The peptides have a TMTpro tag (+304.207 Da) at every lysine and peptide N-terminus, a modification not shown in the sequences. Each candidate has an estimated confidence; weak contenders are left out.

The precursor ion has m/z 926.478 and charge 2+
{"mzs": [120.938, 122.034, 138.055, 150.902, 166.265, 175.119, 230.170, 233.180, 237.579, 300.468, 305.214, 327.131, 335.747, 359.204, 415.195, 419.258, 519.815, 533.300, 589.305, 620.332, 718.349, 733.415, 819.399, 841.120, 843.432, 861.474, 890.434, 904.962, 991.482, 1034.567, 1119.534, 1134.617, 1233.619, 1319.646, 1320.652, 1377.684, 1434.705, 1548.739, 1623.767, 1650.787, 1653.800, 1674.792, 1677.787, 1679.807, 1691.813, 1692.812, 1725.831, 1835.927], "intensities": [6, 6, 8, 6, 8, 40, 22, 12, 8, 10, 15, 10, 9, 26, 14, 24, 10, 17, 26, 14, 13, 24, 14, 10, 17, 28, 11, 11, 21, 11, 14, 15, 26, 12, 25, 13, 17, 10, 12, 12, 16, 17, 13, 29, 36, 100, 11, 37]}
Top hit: NNSLQTATENTQAR
How sure: confident, 99%
Calculated mass: 1850.9407 Da
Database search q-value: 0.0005
Order taken from the database: T11-A13
Identified fragments: 175.119 y1, 589.305 y5, 718.349 y6, 819.399 y7, 890.434 y8, 991.482 y9, 1119.534 y10, 1319.646 y12, 419.258 b1, 533.300 b2, 620.332 b3, 733.415 b4, 861.474 b5, 1134.617 b8, 1377.684 b10, 415.195 internal NTQA, 305.214 whole tag

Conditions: The origin of the sample is Mus musculus. Recorded for this sample: strain: C57BL/6J; genotype: wild type; mixed in run: ages 6, 15, 24 and 30 months. The sample was digested using trypsin. Spectra from Orbitrap Fusion Lumos.